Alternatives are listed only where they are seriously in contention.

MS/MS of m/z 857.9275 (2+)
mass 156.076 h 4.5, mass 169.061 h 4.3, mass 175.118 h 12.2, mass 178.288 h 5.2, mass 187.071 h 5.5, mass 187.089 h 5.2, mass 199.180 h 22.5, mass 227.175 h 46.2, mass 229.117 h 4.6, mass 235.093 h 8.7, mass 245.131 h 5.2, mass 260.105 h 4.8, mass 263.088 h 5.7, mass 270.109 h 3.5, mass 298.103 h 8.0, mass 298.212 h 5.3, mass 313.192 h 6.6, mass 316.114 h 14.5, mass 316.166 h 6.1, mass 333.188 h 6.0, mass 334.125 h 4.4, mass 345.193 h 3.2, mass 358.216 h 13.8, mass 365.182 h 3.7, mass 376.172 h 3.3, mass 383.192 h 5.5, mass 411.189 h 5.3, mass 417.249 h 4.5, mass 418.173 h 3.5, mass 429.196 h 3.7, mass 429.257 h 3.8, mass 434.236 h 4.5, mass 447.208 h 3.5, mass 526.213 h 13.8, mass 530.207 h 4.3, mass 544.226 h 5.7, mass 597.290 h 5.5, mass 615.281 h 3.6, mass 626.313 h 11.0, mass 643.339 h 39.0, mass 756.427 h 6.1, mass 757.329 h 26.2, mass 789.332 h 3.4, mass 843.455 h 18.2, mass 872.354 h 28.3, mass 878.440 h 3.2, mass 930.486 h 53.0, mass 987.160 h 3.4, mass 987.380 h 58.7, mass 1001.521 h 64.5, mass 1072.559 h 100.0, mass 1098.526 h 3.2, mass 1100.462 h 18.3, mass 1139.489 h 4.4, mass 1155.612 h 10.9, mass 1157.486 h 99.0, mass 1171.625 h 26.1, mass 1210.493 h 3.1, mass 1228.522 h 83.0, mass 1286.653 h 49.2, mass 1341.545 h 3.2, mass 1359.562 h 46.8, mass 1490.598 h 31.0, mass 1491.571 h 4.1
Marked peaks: y1 175.118; y3 417.249; y5 643.339; y6 756.427; y7 843.455; y8 930.486; y9 1001.521; y10 1072.559; y11 1171.625; y12 1286.653; b2 187.071; b3 316.114; b4 429.196; b5 544.226; y5-NH3 626.313; b2-H2O 169.061; b3-H2O 298.103; b4-H2O 411.189; b5-H2O 526.213; internal-ID 229.117
Match: EGEIDVAASSIPELER - 0.99
Modified residues: none
Species: Mus musculus
Measured neutral mass: 1713.840 Da
Order not shown by the fragments: E1-G2, P12-E13, L14-E15

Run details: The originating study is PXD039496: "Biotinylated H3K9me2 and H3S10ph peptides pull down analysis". In terms of species, the sample is from Mus musculus. Experimental condition: strain: EGFP-SSC cell line; material: spermatogonial stem cell lysate; treatment: H3K9me2 peptide bait; time: 48 h differentiation co-culture; extract: biotin-streptavidin peptide pull-down, on-bead digest. Digestion: trypsin. Measurements were performed with Orbitrap Fusion Lumos as the instrument. Fragment peaks have been charge-reduced to 1+ wherever their charge could be determined.